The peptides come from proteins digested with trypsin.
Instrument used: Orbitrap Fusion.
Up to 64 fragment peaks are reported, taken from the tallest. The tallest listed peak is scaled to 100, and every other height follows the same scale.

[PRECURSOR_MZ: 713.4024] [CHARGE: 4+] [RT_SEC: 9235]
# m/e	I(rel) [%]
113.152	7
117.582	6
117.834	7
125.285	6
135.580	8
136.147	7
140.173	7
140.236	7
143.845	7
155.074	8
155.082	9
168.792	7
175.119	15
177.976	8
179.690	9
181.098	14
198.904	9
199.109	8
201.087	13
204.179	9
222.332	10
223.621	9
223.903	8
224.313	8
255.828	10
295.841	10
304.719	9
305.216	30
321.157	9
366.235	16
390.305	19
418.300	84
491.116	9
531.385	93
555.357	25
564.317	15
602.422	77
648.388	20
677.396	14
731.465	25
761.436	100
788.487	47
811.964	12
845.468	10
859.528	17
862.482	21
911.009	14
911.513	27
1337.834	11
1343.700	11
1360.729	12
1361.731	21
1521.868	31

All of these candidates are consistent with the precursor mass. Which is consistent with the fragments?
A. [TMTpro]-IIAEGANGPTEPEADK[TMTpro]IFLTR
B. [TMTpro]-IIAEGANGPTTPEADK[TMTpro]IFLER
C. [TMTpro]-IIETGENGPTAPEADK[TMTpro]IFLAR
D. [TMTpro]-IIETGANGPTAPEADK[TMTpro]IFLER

Candidate B. Matched fragment ions of the b and y series: 10 for A, 16 for B, 3 for C and 9 for D.

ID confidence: confident
Ions assigned: 175.119 -> y1; 564.317 -> y4; 677.396 -> y5; 555.357 -> y6++; 648.388 -> y8++; 1521.868 -> y10; 761.436 -> y10++; 811.964 -> y11++; 862.482 -> y12++; 911.009 -> y13++; 418.300 -> b1; 531.385 -> b2; 602.422 -> b3; 731.465 -> b4; 788.487 -> b5; 859.528 -> b6; 390.305 -> a1; 155.082 -> internal GP; 181.098 -> internal PT-H2O; 199.109 -> internal PT; 201.087 -> internal AE; 845.468 -> internal PEADK[TMTpro]; 305.216 -> tag ion; 911.513 -> y13++ iso1